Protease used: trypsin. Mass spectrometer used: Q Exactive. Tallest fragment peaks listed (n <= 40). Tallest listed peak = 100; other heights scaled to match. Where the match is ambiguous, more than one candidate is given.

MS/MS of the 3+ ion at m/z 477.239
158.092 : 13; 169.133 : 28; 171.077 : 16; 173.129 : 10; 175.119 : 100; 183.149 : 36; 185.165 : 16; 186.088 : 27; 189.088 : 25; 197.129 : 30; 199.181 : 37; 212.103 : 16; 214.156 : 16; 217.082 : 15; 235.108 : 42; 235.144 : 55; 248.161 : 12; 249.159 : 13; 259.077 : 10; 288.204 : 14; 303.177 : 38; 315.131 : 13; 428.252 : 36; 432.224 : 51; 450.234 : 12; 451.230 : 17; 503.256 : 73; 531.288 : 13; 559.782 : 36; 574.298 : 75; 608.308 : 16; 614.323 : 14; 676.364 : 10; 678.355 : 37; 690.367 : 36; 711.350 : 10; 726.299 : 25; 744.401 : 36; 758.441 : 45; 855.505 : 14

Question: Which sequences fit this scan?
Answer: {"ANEAASAAGLAAEGAR": "99%"}

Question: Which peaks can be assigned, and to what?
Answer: 158.092 = a2 | 175.119 = y1 | 186.088 = b2 | 303.177 = y3 | 315.131 = b3 | 432.224 = y4 | 503.256 = y5 | 574.298 = y6 | 726.299 = b9-17 | 744.401 = y8

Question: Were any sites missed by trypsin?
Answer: Count: 0.

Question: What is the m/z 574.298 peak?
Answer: The peak at m/z 574.298 is assigned to y6, which represents the last 6 residues (AAEGAR), charge 1+.

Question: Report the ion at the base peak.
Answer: For m/z 175.119, the assignment is y1: the last residue (R), charge 1+.

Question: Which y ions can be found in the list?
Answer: y1, y3, y4, y5, y6 and y8.